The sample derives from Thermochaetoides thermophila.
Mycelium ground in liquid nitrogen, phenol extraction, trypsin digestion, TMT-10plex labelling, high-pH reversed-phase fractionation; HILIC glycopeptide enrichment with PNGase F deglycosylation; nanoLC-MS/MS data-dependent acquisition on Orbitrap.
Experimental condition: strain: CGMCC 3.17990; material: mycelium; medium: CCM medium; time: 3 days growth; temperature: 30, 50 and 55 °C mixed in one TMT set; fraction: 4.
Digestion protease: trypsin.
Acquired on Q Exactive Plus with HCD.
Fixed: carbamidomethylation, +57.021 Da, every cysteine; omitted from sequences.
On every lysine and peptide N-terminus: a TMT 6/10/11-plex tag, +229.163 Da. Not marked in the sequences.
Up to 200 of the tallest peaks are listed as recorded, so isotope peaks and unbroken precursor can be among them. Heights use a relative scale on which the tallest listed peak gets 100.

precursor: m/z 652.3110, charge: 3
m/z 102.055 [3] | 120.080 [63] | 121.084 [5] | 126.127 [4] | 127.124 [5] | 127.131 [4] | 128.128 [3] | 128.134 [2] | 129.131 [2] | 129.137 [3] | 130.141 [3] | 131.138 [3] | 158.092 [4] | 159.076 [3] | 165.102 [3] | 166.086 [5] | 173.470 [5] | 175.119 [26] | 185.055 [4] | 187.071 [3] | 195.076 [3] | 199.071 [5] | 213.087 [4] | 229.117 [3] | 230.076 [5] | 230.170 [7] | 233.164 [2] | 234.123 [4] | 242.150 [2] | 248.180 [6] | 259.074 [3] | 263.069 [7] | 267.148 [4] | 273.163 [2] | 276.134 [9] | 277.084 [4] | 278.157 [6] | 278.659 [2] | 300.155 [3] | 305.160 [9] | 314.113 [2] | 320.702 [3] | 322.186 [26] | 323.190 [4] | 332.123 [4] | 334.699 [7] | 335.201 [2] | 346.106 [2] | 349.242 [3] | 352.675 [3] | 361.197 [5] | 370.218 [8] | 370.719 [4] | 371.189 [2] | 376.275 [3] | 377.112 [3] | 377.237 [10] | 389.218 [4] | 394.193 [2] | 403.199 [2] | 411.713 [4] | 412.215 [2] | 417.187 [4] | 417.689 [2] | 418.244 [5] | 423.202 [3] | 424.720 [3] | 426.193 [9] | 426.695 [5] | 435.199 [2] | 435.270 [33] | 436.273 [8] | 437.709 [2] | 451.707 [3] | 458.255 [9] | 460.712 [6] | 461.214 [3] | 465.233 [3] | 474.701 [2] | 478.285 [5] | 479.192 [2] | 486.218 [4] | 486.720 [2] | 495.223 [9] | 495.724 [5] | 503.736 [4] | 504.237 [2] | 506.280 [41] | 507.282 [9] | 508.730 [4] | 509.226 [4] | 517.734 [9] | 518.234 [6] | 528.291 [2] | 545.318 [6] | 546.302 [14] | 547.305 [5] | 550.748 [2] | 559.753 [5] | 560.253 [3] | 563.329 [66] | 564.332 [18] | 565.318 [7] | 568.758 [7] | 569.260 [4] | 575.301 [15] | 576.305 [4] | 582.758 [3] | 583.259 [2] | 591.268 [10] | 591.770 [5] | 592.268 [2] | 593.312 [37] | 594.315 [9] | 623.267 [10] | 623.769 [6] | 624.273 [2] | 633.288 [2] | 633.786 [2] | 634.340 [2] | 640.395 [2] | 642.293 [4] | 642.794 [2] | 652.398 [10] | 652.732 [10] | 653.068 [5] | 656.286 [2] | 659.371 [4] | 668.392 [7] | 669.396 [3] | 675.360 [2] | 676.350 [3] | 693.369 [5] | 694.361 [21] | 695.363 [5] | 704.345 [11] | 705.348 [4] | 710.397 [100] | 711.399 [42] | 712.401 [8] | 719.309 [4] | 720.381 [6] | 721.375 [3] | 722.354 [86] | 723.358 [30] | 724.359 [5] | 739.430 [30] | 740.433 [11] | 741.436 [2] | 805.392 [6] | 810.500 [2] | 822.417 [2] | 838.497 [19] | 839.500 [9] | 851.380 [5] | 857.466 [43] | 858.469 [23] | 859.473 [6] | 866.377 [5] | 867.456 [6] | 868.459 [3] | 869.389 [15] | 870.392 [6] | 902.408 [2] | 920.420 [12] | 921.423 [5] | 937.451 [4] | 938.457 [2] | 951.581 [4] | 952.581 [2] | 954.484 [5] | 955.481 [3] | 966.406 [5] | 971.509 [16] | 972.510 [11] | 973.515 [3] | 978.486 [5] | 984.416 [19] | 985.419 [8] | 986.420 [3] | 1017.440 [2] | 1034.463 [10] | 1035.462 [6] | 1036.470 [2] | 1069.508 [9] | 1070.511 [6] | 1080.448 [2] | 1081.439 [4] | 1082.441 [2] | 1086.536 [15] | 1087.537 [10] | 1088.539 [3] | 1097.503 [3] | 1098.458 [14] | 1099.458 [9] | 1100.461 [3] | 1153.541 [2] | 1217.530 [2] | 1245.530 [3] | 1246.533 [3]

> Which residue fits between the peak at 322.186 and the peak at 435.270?
For a gap of 113.084, the match is leucine or isoleucine (L/I), with residue mass 113.084.

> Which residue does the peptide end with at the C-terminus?
R = arginine.

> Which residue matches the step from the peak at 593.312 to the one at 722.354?
For a gap of 129.042, the match is glutamate (E), with residue mass 129.043.

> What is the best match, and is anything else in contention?
1. FESEM[+15.9949]DNFFQLFR, probability 99%

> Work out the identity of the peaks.
175.119 y1+ +R, 322.186 y2+ +F, 435.270 y3+ +L, 563.329 y4+ +Q, 710.397 y5+ +F, 857.466 y6+ +F, 971.509 y7+ +N, 1086.536 y8+ +D, 377.237 b1+ +F, 506.280 b2+ +E, 593.312 b3+ +S, 722.354 b4+ +E, 869.389 b5+ +M[+15.9949], 984.416 b6+ +D, 1098.458 b7+ +N, 1245.530 b8+ +F, 158.092 y1-NH3+, 305.160 y2-NH3+, 418.244 y3-NH3+, 545.318 y4-H2O+, 546.302 y4-NH3+, 693.369 y5-NH3+, 954.484 y7-NH3+, 1069.508 y8-NH3+, 575.301 b3-H2O+, 704.345 b4-H2O+, 805.392 b5-CH4SO+, 851.380 b5-H2O+, 920.420 b6-CH4SO+, 966.406 b6-H2O+, 1034.463 b7-CH4SO+, 1080.448 b7-H2O+, 1081.439 b7-NH3+, 349.242 a1+, 478.285 a2+, 565.318 a3+, 694.361 a4+, 1217.530 a8+, 230.076 int DN, 242.150 int QL, 259.074 int EM[+15.9949]-H2O, 263.069 int M[+15.9949]D, 276.134 int FQ, 277.084 int EM[+15.9949], 377.112 int M[+15.9949]DN, 389.218 int FQL, 423.202 int FFQ, 102.055 imm E, 120.080 imm F, 230.170 tag ion, 126.127 reporter, 127.124 reporter, 127.131 reporter, 128.128 reporter, 128.134 reporter, 129.131 reporter, 129.137 reporter, 130.141 reporter, 131.138 reporter, 121.084 imm F 13C, 323.190 y2+ 13C, 436.273 y3+ 13C, 507.282 b2+ 13C, 547.305 y4-NH3+ 13C, 564.332 y4+ 13C, 576.305 b3-H2O+ 13C, 594.315 b3+ 13C, 695.363 a4+ 13C, 705.348 b4-H2O+ 13C, 711.399 y5+ 13C, 712.401 y5+ 13C2, 723.358 b4+ 13C, 724.359 b4+ 13C2, 858.469 y6+ 13C, 859.473 y6+ 13C2, 870.392 b5+ 13C, 921.423 b6-CH4SO+ 13C, 955.481 y7-NH3+ 13C, 972.510 y7+ 13C, 973.515 y7+ 13C2, 985.419 b6+ 13C, 986.420 b6+ 13C2, 1035.462 b7-CH4SO+ 13C, 1036.470 b7-CH4SO+ 13C2, 1070.511 y8-NH3+ 13C, 1082.441 b7-NH3+ 13C, 1087.537 y8+ 13C, 1088.539 y8+ 13C2, 1099.458 b7+ 13C, 1100.461 b7+ 13C2, 1246.533 b8+ 13C

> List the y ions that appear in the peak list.
y1, y2, y3, y4, y5, y6, y7 and y8.

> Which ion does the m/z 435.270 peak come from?
The m/z 435.270 peak is y3+, meaning the last 3 residues (LFR), charge 1+.

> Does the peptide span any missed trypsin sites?
There are none.

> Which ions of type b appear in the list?
b1, b2, b3, b4, b5, b6, b7 and b8.